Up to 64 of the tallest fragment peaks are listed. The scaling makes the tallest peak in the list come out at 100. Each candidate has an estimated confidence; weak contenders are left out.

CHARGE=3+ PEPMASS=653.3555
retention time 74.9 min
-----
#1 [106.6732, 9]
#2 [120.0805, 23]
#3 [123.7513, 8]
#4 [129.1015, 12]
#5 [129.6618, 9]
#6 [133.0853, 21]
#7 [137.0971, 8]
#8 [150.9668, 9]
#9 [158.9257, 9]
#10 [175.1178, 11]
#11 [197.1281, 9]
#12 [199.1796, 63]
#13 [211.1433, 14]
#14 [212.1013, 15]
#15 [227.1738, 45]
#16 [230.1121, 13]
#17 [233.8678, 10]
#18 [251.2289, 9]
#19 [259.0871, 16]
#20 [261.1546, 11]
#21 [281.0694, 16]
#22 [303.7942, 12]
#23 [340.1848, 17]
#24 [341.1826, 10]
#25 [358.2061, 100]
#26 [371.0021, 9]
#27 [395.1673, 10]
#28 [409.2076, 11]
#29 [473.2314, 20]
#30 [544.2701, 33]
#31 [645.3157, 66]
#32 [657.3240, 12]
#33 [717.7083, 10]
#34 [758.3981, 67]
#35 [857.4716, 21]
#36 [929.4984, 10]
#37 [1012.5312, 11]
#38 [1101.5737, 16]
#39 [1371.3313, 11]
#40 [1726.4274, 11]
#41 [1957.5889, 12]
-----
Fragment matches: F immonium = 120.0805, y1-H2O = 129.1015, a2 = 199.1796, int. PL = 211.1433, int. PN = 212.1013, b2 = 227.1738, y2 = 261.1546, int. IEP = 340.1848, y3-NH3 = 341.1826, y3 = 358.2061, y4 = 473.2314, y5 = 544.2701, y6 = 645.3157, y7 = 758.3981, y8 = 857.4716, b8 = 929.4984, b9-H2O = 1012.5312, b10 = 1101.5737
Assignment: LIEPLESFTAVITADPNK
P(correct): 99%
Runners-up: none found
Monoisotopic mass: 1957.0408 Da
Precursor mass error: +2.0 ppm
Intensity explained: 68%
Bond coverage: 9 of 17
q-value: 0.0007
From protein: Uncharacterized protein LOC116303960 (LOC116303960, A0A6P8IT64)
Protein positions: 253-270
Measured neutral mass: 1957.045 Da

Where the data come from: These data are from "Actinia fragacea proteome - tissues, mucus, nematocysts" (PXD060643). This sample is of Actinia fragacea origin. Protease for the digest: trypsin. The data come from Q Exactive HF.